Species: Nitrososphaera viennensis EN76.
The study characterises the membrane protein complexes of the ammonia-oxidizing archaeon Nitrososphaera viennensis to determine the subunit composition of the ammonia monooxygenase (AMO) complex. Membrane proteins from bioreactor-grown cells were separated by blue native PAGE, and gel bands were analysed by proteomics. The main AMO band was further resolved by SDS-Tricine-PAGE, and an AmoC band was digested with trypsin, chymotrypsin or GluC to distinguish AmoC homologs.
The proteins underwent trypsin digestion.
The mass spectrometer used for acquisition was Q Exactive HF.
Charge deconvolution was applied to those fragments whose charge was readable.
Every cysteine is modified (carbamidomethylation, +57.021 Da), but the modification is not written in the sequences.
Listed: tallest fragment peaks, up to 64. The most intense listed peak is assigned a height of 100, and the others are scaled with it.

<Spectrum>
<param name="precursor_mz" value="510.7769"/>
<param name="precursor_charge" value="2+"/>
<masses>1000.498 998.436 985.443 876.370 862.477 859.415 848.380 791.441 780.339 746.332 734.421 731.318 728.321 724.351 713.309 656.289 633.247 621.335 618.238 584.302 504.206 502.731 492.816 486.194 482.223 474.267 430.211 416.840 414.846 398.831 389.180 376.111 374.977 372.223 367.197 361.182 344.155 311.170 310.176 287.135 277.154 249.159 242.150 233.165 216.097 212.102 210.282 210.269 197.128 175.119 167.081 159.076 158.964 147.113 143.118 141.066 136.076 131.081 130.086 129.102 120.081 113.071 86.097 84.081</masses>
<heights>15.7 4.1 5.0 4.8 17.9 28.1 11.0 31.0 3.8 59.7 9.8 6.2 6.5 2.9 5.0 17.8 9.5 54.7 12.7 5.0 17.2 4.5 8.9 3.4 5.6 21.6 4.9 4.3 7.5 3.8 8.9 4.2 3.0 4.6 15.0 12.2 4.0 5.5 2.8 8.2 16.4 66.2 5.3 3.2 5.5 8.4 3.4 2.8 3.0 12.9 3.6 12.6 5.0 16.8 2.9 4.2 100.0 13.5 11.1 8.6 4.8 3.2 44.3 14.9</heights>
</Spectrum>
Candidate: ASAGLFIADR
ID confidence: very high
Monoisotopic mass: 1019.5400 Da
Share of listed intensity explained: 33%
Bond coverage: 7 of 9
Order not shown by the fragments: A1-S2, A8-D9
What each peak is:
| m/z | ion |
|---|---|
| 86.097 | immonium L/I |
| 120.081 | immonium F |
| 131.081 | a2 |
| 141.066 | b2-H2O |
| 159.076 | b2 |
| 175.119 | y1 |
| 212.102 | b3-H2O |
| 216.097 | SAG internal |
| 242.150 | AGL internal |
| 287.135 | b4 |
| 311.170 | y5++ |
| 344.155 | y3-NH3 |
| 361.182 | y3 |
| 474.267 | y4 |
| 621.335 | y5 |
| 734.421 | y6 |
| 791.441 | y7 |
| 862.477 | y8 |